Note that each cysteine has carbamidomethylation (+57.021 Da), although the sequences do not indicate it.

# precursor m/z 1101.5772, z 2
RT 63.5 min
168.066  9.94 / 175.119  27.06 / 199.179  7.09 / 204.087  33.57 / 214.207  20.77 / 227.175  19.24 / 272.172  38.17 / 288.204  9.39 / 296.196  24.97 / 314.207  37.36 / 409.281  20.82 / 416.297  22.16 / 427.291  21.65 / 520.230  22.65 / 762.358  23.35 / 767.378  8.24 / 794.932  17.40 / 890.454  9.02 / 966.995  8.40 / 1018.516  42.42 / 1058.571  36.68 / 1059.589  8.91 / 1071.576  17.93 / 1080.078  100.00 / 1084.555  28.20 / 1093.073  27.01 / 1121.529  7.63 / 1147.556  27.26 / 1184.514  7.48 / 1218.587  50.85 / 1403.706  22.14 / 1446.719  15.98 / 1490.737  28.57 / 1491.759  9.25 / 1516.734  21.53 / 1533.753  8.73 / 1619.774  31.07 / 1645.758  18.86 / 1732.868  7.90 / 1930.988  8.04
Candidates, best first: {"ILSLIESGK[Carbamyl]AEGAKLECGGAR": "90%"}
Molecular formula: C92H160N28O32S
Calculated mass: 2201.1474 Da
Backbone bonds with an ion: 12 of 20
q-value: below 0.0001
Neutral mass: 2201.140 Da
Order taken from the database: I5-E6, G8-K9, G12-A13, L15-E16, C17-A20
Fragment assignments:
y1: 175.119
a2: 199.179
b2: 227.175
b3-H2O: 296.196
b3: 314.207
b4-H2O: 409.281
b4: 427.291
y5: 520.230
y7: 762.358
y15^2+: 767.378
y8: 890.454
y10: 1018.516
precursor-NH3^2+: 1093.073
y11: 1147.556
y12: 1218.587
y14: 1446.719
y15-NH3: 1516.734
y15: 1533.753
y16-NH3: 1645.758

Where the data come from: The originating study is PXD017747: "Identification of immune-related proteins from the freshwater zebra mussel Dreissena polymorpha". Source species: Dreissena polymorpha. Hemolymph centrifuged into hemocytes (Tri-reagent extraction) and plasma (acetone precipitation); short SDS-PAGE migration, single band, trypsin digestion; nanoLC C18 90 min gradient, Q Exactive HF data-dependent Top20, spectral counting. Cleaved with trypsin. The mass spectrometer used for acquisition was Q Exactive HF.